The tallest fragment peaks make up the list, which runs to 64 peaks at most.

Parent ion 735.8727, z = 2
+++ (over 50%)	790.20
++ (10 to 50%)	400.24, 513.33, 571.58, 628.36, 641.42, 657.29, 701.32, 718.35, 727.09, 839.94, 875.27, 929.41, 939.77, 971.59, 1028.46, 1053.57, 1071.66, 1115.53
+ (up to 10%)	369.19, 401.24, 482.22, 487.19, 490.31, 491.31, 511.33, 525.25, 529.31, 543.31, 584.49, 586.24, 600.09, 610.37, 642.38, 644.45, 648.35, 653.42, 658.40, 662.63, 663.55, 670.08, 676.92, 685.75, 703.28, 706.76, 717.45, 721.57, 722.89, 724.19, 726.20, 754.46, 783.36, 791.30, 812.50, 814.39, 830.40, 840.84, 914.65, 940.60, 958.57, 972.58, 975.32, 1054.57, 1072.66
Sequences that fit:
1. SGGAGGLGC[Carbamidomethyl]IGALPQR 99%
Intensity explained: 39%
Bond coverage: 8 of 15
Precursor neutral mass: 1469.731 Da
Marked peaks: 400.24 y3 | 513.33 y4 | 584.49 y5 | 641.42 y6 | 754.46 y7 | 914.65 y8 | 971.59 y9 | 571.58 y11 2+ | 717.45 b9 | 830.40 b10 | 958.57 b12 | 1071.66 b13 | 369.19 b6-H2O | 482.22 b7-H2O | 812.50 b10-H2O | 1053.57 b13-H2O | 529.31 a8 | 727.09 prec-H2O 2+ | 401.24 y3 iso1 | 642.38 y6 iso1 | 972.58 y9 iso1 | 1054.57 b13-H2O iso1 | 1072.66 b13 iso1

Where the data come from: This one is from Chlamydomonas reinhardtii. The sample: run type: fraction series; strain: UTEX 2337 (cell wall-less); material: whole cells; extract: nuclear extract (CelLytic PN kit); method: size exclusion fractionation (BioSep-SEC-s4000), Orbitrap Fusion; fraction: 34. The protein sample was treated with trypsin for digestion. Fragment m/z values are accurate only to about 0.5.